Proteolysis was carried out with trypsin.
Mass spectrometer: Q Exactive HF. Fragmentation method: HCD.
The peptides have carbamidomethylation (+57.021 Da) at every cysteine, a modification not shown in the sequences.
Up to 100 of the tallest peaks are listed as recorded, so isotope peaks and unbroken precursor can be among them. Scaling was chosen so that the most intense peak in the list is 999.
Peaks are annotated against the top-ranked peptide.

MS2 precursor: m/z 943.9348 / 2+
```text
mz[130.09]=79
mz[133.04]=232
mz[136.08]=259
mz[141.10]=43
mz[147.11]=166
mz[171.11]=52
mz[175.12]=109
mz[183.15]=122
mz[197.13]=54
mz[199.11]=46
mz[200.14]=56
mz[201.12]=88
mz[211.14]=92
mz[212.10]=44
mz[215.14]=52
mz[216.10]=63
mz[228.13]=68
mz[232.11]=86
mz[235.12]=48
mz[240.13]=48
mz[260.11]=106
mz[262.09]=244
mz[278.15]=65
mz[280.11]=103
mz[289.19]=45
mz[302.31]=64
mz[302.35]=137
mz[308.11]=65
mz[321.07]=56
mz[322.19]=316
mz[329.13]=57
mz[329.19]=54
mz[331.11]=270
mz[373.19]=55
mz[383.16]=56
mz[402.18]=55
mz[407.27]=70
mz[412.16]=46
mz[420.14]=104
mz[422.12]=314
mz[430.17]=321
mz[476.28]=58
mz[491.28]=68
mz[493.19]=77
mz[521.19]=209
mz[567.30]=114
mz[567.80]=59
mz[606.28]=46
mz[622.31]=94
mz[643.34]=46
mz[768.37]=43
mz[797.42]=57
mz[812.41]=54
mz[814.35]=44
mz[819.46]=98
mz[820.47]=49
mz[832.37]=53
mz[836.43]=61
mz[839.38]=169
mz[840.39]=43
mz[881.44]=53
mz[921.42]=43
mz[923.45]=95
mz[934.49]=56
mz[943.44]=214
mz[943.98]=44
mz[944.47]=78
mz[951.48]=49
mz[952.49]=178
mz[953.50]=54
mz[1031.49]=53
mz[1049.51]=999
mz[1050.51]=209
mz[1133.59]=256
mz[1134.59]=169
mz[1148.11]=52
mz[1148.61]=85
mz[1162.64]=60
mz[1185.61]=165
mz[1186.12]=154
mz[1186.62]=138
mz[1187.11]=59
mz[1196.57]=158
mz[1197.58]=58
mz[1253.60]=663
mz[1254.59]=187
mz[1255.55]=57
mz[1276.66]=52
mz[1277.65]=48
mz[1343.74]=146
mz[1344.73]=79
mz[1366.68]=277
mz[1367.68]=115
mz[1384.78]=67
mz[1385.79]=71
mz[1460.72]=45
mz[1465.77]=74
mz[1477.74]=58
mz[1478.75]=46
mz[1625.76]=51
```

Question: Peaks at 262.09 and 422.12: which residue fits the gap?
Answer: The distance between the peaks is 160.03, which fits the residue mass of cysteine (C) with carbamidomethylation, 160.03.

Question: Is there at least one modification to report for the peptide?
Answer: None to report.

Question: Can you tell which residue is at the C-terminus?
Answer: Lysine [K].

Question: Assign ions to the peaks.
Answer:
147.11  y1 +K
289.19  y3 +AA
491.28  y5 +TT
622.31  y6 +M
839.38  y8 +GC
1049.51  y10 +PL
1196.57  y11 +F
1253.60  y12 +G
1366.68  y13 +I
1465.77  y14 +V
1625.76  y15 +C
262.09  b2 +TC
422.12  b3 +C
521.19  b4 +V
130.09  y1-NH3
200.14  y2-H2O
201.12  y2-NH3
1031.49  y10-H2O
493.19  a4
373.19  int(CVI)
420.14  int(CCV)
133.04  imm C(cam)
1050.51  y10+i
1197.58  y11+i
1367.68  y13+i

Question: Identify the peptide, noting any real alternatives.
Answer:
  TCCVIGFPLGCMTTAAK (confidence 99%)

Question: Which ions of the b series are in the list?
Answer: b2, b3 and b4.

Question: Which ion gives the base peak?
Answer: m/z 1049.51 is labelled y10, which refers to the last 10 residues (PLGCMTTAAK), charge 1+.

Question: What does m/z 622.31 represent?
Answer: m/z 622.31 is identified as y6, representing the last 6 residues (MTTAAK), charge 1+.